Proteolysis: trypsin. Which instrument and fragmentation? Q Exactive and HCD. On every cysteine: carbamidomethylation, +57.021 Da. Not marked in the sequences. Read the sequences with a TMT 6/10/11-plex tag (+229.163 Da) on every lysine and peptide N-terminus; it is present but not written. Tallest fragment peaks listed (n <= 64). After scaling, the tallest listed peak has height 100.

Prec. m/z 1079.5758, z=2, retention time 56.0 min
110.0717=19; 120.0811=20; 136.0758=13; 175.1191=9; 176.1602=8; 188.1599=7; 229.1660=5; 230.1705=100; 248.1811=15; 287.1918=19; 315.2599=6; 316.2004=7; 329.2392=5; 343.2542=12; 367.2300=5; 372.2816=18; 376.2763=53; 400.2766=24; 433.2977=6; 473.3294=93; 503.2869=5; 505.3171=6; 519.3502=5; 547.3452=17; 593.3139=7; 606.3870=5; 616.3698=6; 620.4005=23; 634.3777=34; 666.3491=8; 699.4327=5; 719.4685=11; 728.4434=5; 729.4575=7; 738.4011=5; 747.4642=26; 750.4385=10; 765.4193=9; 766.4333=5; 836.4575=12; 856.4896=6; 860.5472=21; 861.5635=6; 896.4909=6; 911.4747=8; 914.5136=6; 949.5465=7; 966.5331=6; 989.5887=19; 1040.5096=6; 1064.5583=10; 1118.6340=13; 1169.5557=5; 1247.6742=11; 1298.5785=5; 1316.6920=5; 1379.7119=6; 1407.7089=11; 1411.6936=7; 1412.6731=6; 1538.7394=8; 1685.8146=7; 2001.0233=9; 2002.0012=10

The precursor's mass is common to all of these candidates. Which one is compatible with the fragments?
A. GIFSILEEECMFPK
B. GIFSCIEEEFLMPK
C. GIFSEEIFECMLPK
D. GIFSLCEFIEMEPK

It is A, GIFSILEEECMFPK. For the b and y ions, the match counts are 19 for A, 7 for B, 7 for C and 9 for D.

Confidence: 0.99
Fragment annotation: 120.0811: imm F; 230.1705: whole tag; 287.1918: b1; 372.2816: a2; 376.2763: y1; 400.2766: b2; 473.3294: y2; 519.3502: a3; 547.3452: b3; 606.3870: a4; 616.3698: b4-H2O; 620.4005: y3; 634.3777: b4; 719.4685: a5; 729.4575: b5-H2O; 747.4642: b5; 860.5472: b6; 911.4747: y5; 989.5887: b7; 1040.5096: y6; 1118.6340: b8; 1169.5557: y7; 1247.6742: b9; 1379.7119: a10; 1407.7089: b10; 1411.6936: y9; 1538.7394: b11; 1685.8146: b12